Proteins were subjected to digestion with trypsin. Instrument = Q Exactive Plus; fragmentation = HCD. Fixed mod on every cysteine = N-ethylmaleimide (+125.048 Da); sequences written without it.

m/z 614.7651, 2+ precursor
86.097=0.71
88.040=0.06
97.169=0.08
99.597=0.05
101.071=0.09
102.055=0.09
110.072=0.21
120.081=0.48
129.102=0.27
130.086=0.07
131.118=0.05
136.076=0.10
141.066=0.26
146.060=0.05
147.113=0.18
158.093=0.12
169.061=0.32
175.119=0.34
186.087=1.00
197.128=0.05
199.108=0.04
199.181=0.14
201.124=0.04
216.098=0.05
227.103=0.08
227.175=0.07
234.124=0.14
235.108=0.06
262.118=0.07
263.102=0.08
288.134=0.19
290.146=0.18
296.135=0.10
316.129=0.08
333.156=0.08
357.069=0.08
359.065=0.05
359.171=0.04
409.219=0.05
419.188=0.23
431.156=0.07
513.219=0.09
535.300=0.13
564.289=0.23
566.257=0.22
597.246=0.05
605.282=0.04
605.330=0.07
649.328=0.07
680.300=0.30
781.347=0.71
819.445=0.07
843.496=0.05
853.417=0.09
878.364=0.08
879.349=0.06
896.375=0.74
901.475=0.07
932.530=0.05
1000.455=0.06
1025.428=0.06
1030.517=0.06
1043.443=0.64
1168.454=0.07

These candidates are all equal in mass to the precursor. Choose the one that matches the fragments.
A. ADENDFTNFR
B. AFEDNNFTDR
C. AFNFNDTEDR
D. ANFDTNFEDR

It's D: ANFDTNFEDR.

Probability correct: 0.99
Peak annotations:
88.040,D immonium
102.055,E immonium
120.081,F immonium
158.093,a2
169.061,b2-NH3
175.119,y1
186.087,b2
216.098,internal-TN
234.124,internal-NF-CO
235.108,internal-FD-CO
262.118,internal-NF
263.102,internal-FD
290.146,y2
316.129,b3-NH3
333.156,b3
419.188,y3
431.156,b4-NH3
513.219,y8-H2O^2
566.257,y4
680.300,y5
781.347,y6
878.364,y7-H2O
879.349,y7-NH3
896.375,y7
1025.428,y8-H2O
1043.443,y8